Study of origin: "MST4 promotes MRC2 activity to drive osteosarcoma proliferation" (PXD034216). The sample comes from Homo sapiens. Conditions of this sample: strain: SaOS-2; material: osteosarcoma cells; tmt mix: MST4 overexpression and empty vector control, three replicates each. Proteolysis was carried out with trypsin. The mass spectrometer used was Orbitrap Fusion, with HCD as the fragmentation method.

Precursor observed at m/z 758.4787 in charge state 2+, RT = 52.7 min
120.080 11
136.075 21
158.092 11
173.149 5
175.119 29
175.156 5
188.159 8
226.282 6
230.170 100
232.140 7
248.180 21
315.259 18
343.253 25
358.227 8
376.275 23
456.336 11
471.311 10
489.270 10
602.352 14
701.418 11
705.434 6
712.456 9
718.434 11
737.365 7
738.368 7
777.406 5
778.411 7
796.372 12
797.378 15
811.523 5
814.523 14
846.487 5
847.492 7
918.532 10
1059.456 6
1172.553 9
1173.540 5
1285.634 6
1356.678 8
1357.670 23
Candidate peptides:
1. [TMT6plex]-LQLQVLTDK[TMT6plex] [very strong, 98%]
Mods: a TMT 6/10/11-plex tag on the N-terminus and a TMT 6/10/11-plex tag on K9
Calculated mass: 1514.9438 Da
Mass error: -0.6 ppm
Matched intensity: 37%
Cleavages seen: 5 of 8
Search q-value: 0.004
Protein match: E3 ubiquitin-protein ligase RFWD3 (RFWD3, Q6PCD5)
Protein positions: 381-389
Precursor neutral mass: 1514.943 Da
Peak labels:
230.170,tag ion
315.259,a1
343.253,b1
376.275,y1
471.311,b2
705.434,y4
712.456,b4
811.523,b5